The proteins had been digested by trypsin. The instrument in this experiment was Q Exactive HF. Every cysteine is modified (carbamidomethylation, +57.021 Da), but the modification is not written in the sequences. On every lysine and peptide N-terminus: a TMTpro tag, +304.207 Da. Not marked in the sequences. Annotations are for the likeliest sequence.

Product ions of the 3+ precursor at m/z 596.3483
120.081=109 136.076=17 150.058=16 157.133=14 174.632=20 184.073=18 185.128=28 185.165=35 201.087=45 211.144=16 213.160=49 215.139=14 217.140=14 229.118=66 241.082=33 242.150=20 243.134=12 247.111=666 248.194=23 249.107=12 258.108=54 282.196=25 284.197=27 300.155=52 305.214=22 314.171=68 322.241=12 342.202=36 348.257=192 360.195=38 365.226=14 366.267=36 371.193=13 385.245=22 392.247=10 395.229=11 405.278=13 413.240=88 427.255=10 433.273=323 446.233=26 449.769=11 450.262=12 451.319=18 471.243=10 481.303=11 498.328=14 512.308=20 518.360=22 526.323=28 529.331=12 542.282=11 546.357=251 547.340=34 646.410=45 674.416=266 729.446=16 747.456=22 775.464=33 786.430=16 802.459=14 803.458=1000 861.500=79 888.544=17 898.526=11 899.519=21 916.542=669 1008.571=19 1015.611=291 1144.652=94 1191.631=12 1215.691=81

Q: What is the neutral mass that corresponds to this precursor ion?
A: Taking the proton mass 1.00728 off the m/z and then multiplying by 3 gives 1786.023 Da.

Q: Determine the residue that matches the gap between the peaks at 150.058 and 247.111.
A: The interval measures 97.053 and matches proline (P), residue mass 97.053.

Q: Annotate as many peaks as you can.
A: y1+ (150.06), y2+ (247.11), y3+ (360.20), b1+ (433.27), b2+ (546.36), b3+ (674.42), b4+ (803.46), b5+ (916.54), b6+ (1015.61), b7+ (1144.65), b8+ (1215.69), b2-NH3+ (529.33), b4-NH3+ (786.43), b5-H2O+ (898.53), b5-NH3+ (899.52), a1+ (405.28), a2+ (518.36), a4+ (775.46), a5+ (888.54), AI-CO internal (157.13), AI internal (185.13), LV-CO internal (185.17), EA internal (201.09), LP internal (211.14), LV internal (213.16), EL-CO internal (215.14), VE internal (229.12), IQ internal (242.15), EL internal (243.13), QE internal (258.11), AIV internal (284.20), VEA internal (300.16), EAI internal (314.17), ELV internal (342.20), IQE internal (371.19), LVEA internal (413.24), ELVE internal (471.24), whole tag (305.21)

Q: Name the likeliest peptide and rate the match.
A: QIQELVEAIVLPM, near certain